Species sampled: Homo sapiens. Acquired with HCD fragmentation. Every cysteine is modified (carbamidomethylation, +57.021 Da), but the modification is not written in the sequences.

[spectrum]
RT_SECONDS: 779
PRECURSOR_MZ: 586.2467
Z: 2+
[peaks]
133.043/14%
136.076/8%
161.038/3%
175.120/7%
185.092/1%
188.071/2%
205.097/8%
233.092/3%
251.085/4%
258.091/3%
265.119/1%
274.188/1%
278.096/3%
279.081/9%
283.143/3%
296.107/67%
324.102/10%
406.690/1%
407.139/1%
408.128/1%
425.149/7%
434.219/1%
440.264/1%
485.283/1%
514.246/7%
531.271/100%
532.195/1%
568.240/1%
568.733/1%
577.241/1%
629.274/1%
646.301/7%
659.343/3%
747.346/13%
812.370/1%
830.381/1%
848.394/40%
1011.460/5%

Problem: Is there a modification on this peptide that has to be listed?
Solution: Modifications to report: none.

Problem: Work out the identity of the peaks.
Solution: y_1 at 175.120, y_2 at 274.188, y_3 at 434.219, y_4 at 531.271, y_5 at 646.301, y_6 at 747.346, y_7 at 848.394, y_8 at 1011.460, b_2 at 324.102, b_3 at 425.149, y_4-NH3 at 514.246, y_5-NH3 at 629.274, y_7-H2O at 830.381, b_3-H2O at 407.139, a_1 at 133.043, a_2 at 296.107, p-H2O++ at 577.241, internal-PC at 258.091, internal-YT at 265.119, Imm-Y at 136.076

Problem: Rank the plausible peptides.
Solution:
1) CYTTDPCVR [99%]

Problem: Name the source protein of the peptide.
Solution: Apolipoprotein(a) (LPA, P08519), residues 1562 to 1570.

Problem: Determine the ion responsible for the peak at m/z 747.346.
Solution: mz=747.346; ion=y_6; description=the last 6 residues (TDPCVR), charge 1+

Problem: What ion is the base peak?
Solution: Assignment for m/z 531.271: y_4, i.e. the last 4 residues (PCVR), charge 1+.

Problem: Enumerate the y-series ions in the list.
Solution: y1, y2, y3, y4, y5, y6, y7 and y8.